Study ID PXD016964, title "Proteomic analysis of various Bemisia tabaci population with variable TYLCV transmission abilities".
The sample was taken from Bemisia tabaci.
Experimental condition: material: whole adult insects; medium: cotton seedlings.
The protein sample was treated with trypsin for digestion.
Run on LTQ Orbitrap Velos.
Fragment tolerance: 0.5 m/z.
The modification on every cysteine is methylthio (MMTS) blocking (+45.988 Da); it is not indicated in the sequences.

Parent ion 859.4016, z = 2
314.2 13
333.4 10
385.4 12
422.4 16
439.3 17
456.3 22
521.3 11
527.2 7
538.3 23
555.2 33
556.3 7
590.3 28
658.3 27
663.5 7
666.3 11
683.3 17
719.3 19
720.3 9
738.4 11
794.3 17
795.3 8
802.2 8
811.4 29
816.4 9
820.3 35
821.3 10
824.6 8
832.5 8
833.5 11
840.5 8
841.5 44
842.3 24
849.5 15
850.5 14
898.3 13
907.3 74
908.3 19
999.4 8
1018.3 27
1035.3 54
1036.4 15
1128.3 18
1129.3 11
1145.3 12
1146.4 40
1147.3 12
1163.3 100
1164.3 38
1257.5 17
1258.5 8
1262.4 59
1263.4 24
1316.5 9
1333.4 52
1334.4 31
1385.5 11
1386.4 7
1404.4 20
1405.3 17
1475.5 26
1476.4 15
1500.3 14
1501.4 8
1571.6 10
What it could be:
1. NQAAAVQQSTEEQDAK - 99%
Calculated mass: 1716.7915 Da
Error: -1.6 ppm
Share of listed intensity explained: 81%
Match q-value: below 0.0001
Marked peaks:
ion	m/z
y(5)+	590.3
y(6)+	719.3
y(7)+	820.3
y(8)+	907.3
y(9)+	1035.3
y(10)+	1163.3
y(11)+	1262.4
y(12)+	1333.4
y(13)+	1404.4
y(14)+	1475.5
y(14)++	738.4
b(3)+	314.2
b(5)+	456.3
b(6)+	555.2
b(7)+	683.3
b(8)+	811.4
b(9)+	898.3
b(10)+	999.4
b(11)+	1128.3
b(12)+	1257.5
b(13)+	1385.5
b(14)+	1500.3
b(15)+	1571.6
y(9)-NH3+	1018.3
y(10)-H2O+	1145.3
y(10)-NH3+	1146.4
y(12)-NH3+	1316.5
b(6)-NH3+	538.3
b(7)-NH3+	666.3
b(8)-NH3+	794.3
a(6)+	527.2
b(6)+ iso1	556.3
y(6)+ iso1	720.3
b(8)-NH3+ iso1	795.3
y(7)+ iso1	821.3
y(8)+ iso1	908.3
y(9)+ iso1	1036.4
b(11)+ iso1	1129.3
y(10)-NH3+ iso1	1147.3
y(10)+ iso1	1164.3
b(12)+ iso1	1258.5
y(11)+ iso1	1263.4
y(12)+ iso1	1334.4
y(13)+ iso1	1405.3
y(14)+ iso1	1476.4
b(14)+ iso1	1501.4